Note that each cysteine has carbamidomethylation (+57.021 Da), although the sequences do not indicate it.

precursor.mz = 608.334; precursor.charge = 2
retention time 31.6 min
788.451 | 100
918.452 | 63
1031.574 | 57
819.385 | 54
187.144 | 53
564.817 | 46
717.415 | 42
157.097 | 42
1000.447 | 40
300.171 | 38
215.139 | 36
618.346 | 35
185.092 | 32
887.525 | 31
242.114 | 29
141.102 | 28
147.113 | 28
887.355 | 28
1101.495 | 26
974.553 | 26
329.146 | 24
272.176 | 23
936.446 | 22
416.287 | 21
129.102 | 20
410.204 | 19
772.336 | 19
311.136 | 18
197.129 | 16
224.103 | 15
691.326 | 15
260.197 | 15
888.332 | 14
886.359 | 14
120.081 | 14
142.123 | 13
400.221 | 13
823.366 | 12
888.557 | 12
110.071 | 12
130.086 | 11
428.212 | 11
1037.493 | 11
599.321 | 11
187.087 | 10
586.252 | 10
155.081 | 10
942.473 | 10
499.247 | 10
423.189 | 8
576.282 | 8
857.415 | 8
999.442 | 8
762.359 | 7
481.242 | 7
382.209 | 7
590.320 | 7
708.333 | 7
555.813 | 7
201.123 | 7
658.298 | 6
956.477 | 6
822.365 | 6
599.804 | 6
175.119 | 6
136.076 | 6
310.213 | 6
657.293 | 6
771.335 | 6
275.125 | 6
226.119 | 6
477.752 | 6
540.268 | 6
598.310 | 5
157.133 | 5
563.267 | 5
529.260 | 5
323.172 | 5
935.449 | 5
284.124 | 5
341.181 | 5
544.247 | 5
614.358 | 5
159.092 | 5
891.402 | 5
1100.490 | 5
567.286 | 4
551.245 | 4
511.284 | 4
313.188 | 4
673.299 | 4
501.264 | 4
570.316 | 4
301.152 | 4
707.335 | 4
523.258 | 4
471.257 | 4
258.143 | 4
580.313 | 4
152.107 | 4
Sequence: SPGSVAVSN[Deamidated]GVIK
ID confidence: near certain
Could also be: n/a
Modifications: deamidation on N9
Elemental formula: C52H90N14O19
Calculated monoisotopic mass: 1214.6507 Da
Protein match: SEC23-interacting protein (Sec23ip, Q6NZC7)
Residues: 600-612
Species: Mus musculus
Precursor neutral mass: 1214.653 Da
Ion assignments:
* 129.102 = y1-H2O
* 130.086 = y1-NH3
* 147.113 = y1
* 155.081 = internal-PG
* 157.097 = a2
* 185.092 = b2
* 224.103 = b3-H2O
* 242.114 = b3
* 258.143 = internal-SVA
* 260.197 = y2
* 301.152 = a4
* 311.136 = b4-H2O
* 329.146 = b4
* 341.181 = internal-PGSV
* 400.221 = a5
* 410.204 = b5-H2O
* 416.287 = y4
* 428.212 = b5
* 471.257 = a6
* 481.242 = b6-H2O
* 499.247 = b6
* 511.284 = internal-PGSVAV
* 555.813 = y12-H2O^2+
* 564.817 = y12^2+
* 580.313 = b7-H2O
* 618.346 = y6
* 717.415 = y7
* 788.451 = y8
* 887.525 = y9
* 956.477 = b11
* 974.553 = y10
* 1031.574 = y11

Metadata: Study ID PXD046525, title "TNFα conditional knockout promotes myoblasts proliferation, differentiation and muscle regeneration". Species sampled: Mus musculus. Experimental condition: material: primary myoblasts; genotype: floxed control (Tnf flox); time: 2 days differentiation; extract: cytoplasmic protein fraction. Peptides were produced with trypsin as the protease. Measured on Orbitrap Exploris 480 (HCD).